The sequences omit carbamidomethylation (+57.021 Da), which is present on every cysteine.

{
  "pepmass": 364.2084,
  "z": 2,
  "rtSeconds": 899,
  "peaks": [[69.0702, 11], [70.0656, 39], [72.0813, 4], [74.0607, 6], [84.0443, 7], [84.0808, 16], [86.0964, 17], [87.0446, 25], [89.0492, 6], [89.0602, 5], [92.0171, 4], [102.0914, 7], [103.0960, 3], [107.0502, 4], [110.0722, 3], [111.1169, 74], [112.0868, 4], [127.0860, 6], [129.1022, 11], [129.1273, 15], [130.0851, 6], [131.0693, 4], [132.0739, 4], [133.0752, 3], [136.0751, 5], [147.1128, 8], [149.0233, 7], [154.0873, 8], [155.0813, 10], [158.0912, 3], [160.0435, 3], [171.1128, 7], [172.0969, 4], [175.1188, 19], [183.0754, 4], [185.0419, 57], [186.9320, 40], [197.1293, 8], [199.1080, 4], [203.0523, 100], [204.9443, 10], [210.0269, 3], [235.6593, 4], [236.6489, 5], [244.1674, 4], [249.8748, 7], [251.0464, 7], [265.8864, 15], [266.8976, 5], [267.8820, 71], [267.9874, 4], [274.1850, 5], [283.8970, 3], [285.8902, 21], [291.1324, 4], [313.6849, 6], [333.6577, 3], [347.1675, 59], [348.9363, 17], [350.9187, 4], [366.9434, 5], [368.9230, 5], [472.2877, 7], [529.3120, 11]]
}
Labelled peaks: 70.0656 (imm. P); 175.1188 (y1); 529.3120 (y5); 171.1128 (a2); 472.2877 (y4); 74.0607 (a1); 313.6849 (y6 2+); 236.6489 (y4 2+); 274.1850 (y2); 199.1080 (b2); 112.0868 (imm. R-NH3); 72.0813 (imm. V); 158.0912 (y1-NH3)
Best hit: TPGPTVR
Match confidence: 0.90
Calculated mass: 726.4024 Da; Mass error: -0.3 ppm; Order not fixed by the main ion series: P4-T5

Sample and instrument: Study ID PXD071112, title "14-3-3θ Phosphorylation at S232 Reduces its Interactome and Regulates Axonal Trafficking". The sample analysed here came from Mus musculus. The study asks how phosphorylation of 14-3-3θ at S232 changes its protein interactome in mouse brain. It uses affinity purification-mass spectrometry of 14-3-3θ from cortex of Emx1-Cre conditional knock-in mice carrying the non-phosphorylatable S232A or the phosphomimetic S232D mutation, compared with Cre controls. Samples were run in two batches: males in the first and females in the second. The protease used was trypsin. Data were collected with HCD fragmentation on LTQ Orbitrap Velos.